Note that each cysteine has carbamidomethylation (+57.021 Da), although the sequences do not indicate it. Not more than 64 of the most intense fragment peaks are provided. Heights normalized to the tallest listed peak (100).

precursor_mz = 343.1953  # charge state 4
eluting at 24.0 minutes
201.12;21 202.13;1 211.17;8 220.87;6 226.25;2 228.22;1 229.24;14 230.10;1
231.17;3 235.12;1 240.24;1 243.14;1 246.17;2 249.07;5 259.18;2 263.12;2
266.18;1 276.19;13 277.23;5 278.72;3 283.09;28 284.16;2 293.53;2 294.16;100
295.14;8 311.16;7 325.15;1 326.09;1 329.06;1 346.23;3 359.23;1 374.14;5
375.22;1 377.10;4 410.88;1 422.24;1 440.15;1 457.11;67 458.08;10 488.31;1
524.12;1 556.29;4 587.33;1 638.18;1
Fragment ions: 246.17 = y2 +VK | 294.16 = y5(2+) +VEL | 229.24 = y2-17 | 249.07 = b2-17 | 377.10 = b3-17
Interpretation: QHQFNKVELVK (confidence 99%)
Mods: none; Formula: C62H100N18O17; Calculated mass: 1368.7514 Da; Precursor mass error: +0.5 ppm; Explained intensity: 36%; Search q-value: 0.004

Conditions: Sample source (organism): Bacillus subtilis subsp. subtilis NCIB 3610 = ATCC 6051 = DSM 10. Conditions of this sample: strain: NCIB 3610; material: pellicle biofilm cells; time: 32 h. Protein digestion was performed with trypsin. Peptides were fragmented with HCD. Fragments were measured at unit resolution, so match them within 0.5 m/z.